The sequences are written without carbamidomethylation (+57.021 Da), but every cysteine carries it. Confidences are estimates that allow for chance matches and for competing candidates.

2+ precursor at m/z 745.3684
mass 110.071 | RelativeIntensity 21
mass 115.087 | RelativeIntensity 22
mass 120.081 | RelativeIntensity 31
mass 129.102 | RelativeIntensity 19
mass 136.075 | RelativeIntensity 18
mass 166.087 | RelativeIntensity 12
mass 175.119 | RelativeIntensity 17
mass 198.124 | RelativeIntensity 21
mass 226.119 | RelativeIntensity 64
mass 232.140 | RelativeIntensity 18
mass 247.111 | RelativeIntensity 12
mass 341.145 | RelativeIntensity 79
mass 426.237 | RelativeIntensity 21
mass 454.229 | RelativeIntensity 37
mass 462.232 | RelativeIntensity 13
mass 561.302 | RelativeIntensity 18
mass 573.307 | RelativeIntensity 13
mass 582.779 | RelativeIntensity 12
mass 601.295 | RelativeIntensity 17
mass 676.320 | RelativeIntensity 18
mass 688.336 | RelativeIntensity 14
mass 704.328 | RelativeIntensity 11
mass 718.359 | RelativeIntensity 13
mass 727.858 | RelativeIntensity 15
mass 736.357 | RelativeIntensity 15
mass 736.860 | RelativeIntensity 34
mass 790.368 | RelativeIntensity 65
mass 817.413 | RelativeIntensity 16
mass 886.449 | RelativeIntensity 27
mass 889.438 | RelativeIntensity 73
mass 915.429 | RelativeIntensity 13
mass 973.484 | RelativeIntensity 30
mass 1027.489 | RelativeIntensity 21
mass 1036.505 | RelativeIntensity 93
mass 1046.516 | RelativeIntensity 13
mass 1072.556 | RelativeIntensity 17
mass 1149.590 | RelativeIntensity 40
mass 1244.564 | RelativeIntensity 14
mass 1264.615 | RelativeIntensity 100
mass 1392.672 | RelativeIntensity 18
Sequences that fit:
- PQDLFVNDVTEGR (0.99)
PTMs: none
Explained intensity: 72%
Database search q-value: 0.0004
Matched peaks: immonium F (120.081), y1 (175.119), a2 (198.124), b2 (226.119), y2 (232.140), b3 (341.145), a4 (426.237), b4 (454.229), y4 (462.232), y5 (561.302), a5 (573.307), b5 (601.295), y6 (676.320), precursor-H2O²⁺ (736.357), precursor-NH3²⁺ (736.860), y7 (790.368), y8 (889.438), y9 (1036.505), y10 (1149.590), y11 (1264.615), y12 (1392.672)

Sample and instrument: The specimen is from Scophthalmus maximus. Recorded for this sample: material: liver lipid droplets; time: 48 hours post-injection; treatment: PBS injection (control). Digestion: trypsin. Instrument and fragmentation method: Q Exactive HF, HCD.